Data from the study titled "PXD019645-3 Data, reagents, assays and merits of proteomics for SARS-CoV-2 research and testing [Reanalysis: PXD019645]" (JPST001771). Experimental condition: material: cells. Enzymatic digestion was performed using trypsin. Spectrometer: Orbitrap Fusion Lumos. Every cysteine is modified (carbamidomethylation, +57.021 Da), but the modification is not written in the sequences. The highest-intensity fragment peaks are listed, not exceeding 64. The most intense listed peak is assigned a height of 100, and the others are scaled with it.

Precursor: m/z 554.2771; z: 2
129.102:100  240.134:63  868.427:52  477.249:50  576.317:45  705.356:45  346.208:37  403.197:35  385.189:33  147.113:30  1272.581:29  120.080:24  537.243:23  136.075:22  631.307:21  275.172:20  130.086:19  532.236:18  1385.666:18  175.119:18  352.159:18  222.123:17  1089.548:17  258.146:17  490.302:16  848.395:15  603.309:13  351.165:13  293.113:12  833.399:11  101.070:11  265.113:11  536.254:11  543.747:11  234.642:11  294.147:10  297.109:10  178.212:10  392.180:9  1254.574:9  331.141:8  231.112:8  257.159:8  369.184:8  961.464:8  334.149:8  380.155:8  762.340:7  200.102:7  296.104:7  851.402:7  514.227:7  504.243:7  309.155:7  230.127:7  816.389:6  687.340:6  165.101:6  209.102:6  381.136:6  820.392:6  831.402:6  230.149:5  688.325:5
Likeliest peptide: (-17.03)-QKYEVMAQK
Estimated confidence: firm
Modified residues: cyclisation to pyroglutamate on the N-terminus; Calculated monoisotopic mass: 1106.5430 Da; Precursor error: -3.1 ppm; Share of listed intensity explained: 66%; Bonds covered: 7 of 8; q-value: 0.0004; Residues the ladder does not order: Q1-K2
Explained peaks: Imm-Q = 101.07, y1-18 = 129.10, y1-17 = 130.09, Imm-Y = 136.08, y1 = 147.11, internal-AQ = 200.10, b2-18 = 222.12, b2 = 240.13, y2-18 = 257.16, y2-17 = 258.15, y2 = 275.17, internal-YE = 293.11, internal-MAQ = 331.14, y3 = 346.21, b3-18 = 385.19, internal-YEV = 392.18, b3 = 403.20, y4 = 477.25, a4 = 504.24, b4-18 = 514.23, b4 = 532.24, y5 = 576.32, a5 = 603.31, b5 = 631.31, y6-18 = 687.34, y6-17 = 688.33, y6 = 705.36, b6 = 762.34, y7-17 = 851.40, y7 = 868.43